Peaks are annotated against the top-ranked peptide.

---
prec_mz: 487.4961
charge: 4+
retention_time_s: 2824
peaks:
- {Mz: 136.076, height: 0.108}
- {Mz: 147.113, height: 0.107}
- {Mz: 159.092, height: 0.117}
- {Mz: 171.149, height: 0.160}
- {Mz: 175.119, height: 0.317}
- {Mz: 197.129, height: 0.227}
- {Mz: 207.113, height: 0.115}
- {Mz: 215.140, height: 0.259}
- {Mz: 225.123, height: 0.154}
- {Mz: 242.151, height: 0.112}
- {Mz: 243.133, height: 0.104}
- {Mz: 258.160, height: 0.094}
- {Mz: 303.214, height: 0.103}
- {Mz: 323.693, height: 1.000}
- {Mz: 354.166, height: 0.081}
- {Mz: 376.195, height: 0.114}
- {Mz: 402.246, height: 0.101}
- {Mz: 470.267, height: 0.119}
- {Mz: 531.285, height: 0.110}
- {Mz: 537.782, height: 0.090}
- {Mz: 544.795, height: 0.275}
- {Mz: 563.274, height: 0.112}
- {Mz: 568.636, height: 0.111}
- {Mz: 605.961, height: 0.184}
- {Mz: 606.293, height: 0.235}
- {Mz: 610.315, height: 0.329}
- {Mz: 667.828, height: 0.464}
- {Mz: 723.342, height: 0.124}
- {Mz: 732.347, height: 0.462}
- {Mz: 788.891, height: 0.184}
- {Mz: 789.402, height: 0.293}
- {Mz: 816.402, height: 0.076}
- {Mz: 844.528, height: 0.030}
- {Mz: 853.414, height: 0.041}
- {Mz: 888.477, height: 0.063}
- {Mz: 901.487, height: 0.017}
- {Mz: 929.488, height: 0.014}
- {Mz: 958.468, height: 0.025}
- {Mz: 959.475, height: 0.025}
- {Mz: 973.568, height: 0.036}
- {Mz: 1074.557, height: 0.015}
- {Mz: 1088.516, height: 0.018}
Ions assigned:
175.119,y1
376.195,y3
544.795,y9++
610.315,y10++
667.828,y11++
732.347,y12++
788.891,y13++
853.414,y14++
242.151,b2
958.468,y8-NH3
723.342,y12-H2O++
225.123,b2-NH3
354.166,b3-NH3
959.475,y8-NH3 iso1
Match: IQELEDMLAKERDNSR - 0.99
Mods: none; Formula: C79H135N25O30S; Precursor error: +1.3 ppm; Explained intensity: 40%; Bonds covered: 8 of 15; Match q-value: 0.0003; Source protein: Lamin-B1 (Lmnb1, P14733); Location: 322-337; Taxon: Mus musculus; Measured neutral mass: 1945.955 Da; Residues whose order the peaks leave open: I1-Q2, L8-D13, N14-S15

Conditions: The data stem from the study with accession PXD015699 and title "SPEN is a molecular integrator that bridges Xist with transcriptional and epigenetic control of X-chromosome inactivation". The analysed material came from Mus musculus. Recorded for this sample: material: nuclear extract; extract: GFP-trap immunoprecipitate. The protease used was trypsin. Fragment spectra were generated by HCD and measured on Q Exactive HF-X.